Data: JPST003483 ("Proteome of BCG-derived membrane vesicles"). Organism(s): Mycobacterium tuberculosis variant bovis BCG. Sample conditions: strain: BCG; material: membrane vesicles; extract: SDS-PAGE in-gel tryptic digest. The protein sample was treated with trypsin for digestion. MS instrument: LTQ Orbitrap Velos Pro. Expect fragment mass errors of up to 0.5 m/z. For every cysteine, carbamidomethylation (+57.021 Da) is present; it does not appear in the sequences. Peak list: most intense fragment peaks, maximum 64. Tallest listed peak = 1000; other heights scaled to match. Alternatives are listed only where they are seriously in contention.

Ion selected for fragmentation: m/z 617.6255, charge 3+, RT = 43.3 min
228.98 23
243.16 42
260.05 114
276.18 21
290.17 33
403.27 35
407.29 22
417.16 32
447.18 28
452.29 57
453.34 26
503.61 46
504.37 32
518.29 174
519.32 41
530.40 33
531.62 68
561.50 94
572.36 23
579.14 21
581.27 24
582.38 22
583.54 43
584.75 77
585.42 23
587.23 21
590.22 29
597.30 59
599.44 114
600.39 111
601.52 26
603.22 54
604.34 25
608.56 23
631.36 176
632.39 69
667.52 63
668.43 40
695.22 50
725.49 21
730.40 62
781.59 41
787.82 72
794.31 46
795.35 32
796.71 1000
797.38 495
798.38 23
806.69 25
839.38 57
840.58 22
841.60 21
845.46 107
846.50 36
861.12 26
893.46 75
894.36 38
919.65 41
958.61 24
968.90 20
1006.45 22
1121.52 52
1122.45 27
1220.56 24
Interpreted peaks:
y2 +DR	290.17
y3 +L	403.27
y4 +D	518.29
y5 +L	631.36
y6 +V	730.40
y7 +D	845.46
y8 +L	958.61
y14²⁺	796.71
b2 +VC	260.05
b6	695.22
b7 +V	794.31
b8 +V	893.46
b8²⁺	447.18
b9 +L	1006.45
b10 +D	1121.52
b10²⁺	561.50
b11 +V	1220.56
y4+i	519.32
y5+i	632.39
y7+i	846.50
b8+i	894.36
b10+i	1122.45
Top candidate: VCPGDIVVLDVLDLDR with an iron(III) ion in place of three protons (+52.911 Da) (unlocalised) - fairly high
Measured neutral mass: 1849.855 Da